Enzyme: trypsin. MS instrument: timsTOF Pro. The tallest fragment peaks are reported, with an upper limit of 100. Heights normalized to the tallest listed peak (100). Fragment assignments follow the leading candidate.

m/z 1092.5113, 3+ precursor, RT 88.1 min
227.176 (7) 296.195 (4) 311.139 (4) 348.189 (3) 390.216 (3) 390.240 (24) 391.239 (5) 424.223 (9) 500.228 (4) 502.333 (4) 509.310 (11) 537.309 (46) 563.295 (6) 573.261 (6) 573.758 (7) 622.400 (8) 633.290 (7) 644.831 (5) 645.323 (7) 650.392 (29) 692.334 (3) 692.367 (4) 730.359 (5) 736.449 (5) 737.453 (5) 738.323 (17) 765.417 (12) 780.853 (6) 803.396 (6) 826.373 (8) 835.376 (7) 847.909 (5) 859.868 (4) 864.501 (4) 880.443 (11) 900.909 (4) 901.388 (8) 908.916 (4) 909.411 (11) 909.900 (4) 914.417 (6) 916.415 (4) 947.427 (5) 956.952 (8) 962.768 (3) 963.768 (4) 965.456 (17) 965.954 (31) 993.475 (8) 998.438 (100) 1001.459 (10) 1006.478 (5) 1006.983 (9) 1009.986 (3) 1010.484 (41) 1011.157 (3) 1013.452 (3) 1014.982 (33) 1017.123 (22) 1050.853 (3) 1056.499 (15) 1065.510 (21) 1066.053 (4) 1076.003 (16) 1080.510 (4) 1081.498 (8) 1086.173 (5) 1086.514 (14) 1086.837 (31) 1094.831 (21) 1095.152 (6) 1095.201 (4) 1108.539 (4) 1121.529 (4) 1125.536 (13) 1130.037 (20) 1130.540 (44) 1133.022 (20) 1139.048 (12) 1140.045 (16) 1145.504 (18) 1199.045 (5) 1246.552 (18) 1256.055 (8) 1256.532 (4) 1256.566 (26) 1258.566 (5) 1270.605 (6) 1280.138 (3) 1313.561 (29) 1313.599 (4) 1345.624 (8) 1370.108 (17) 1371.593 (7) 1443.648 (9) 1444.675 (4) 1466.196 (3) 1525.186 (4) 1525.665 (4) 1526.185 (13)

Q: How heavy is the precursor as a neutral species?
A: Neutral mass: 3274.512 Da; formula: (m/z − 1.00728) × 3.

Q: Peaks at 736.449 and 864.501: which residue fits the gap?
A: Spacing 128.052 -> glutamine (Q), residue mass 128.059.

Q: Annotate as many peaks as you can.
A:
- 502.333: y4
- 736.449: y6
- 864.501: y7
- 563.295: y9++
- 644.831: y10++
- 847.909: y13++
- 1010.484: y16++
- 1076.003: y17++
- 1133.022: y18++
- 1256.055: y20++
- 1313.561: y21++
- 1370.108: y22++
- 1443.648: y23++
- 962.768: y23+++
- 1525.186: y24++
- 1017.123: y24+++
- 227.176: b2
- 390.240: b3
- 537.309: b4
- 650.392: b5
- 765.417: b6
- 880.443: b7
- 1125.536: b9
- 1256.566: b10
- 1108.539: y9-NH3
- 993.475: b8-H2O
- 509.310: a4
- 622.400: a5
- 1086.514: precursor-H2O+++
- 1086.837: precursor-NH3+++
- 424.223: int(IYF)

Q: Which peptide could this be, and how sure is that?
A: IIYFIDDMNMPEVDQYYTC[Carbamidomethyl]QPHTLLR (0.99)